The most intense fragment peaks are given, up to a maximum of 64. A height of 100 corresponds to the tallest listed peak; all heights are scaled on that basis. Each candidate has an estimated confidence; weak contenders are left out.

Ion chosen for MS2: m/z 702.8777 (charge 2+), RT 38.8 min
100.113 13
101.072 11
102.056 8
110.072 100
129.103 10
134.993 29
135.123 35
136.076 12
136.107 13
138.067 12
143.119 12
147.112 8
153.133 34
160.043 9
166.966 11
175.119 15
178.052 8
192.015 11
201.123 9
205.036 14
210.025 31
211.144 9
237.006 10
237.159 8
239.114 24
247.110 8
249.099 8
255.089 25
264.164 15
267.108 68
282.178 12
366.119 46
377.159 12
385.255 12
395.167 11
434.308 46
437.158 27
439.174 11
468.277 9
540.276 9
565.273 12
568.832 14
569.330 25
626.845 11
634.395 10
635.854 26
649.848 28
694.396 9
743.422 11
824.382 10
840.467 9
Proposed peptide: HEQGLSTALSVEK(+6.02)
Est. probability: 0.99
Modified residues: a heavy SILAC label on K13
Molecular formula: C53[13C]6H99N17O22
Share of listed intensity explained: 43%
Bonds covered: 7 of 12
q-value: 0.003
Protein match: Splicing factor 45 (Rbm17, Q8JZX4)
Location: 257-269
Organism: Mus musculus
Precursor neutral mass: 1403.741 Da
Stretches of unproven order: H1-E2, G4-L5, S6-A8, S10-V11
Fragment assignments:
100.113 13 ?
101.072 11 imm(Q)
102.056 8 imm(E)
110.072 100 imm(H)
129.103 10 ?
134.993 29 ?
135.123 35 y1-H2O+
136.076 12 ?
136.107 13 y1-NH3+
138.067 12 ?
143.119 12 ?
147.112 8 ?
153.133 34 y1+
160.043 9 ?
166.966 11 ?
175.119 15 ?
178.052 8 ?
192.015 11 ?
201.123 9 ?
205.036 14 ?
210.025 31 ?
211.144 9 ?
237.006 10 ?
237.159 8 ?
239.114 24 a2+
247.110 8 ?
249.099 8 b2-H2O+
255.089 25 ?
264.164 15 y2-H2O+
267.108 68 b2+
282.178 12 y2+
366.119 46 ?
377.159 12 b3-H2O+
385.255 12 ?
395.167 11 b3+
434.308 46 ?
437.158 27 ?
439.174 11 ?
468.277 9 y4+
540.276 9 ?
565.273 12 b5+
568.832 14 ?
569.330 25 ?
626.845 11 ?
634.395 10 y6-H2O+
635.854 26 ?
649.848 28 ?
694.396 9 ?
743.422 11 ?
824.382 10 b8+
840.467 9 y8+

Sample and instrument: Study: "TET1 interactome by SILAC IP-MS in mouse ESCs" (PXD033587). The analysed material came from Mus musculus. The sample: material: embryonic stem cells; silac mix: Tet1 FLAG IP (light) vs empty vector IP (heavy). Protease for the digest: trypsin. Spectra were acquired by HCD fragmentation; the instrument was LTQ Orbitrap Velos.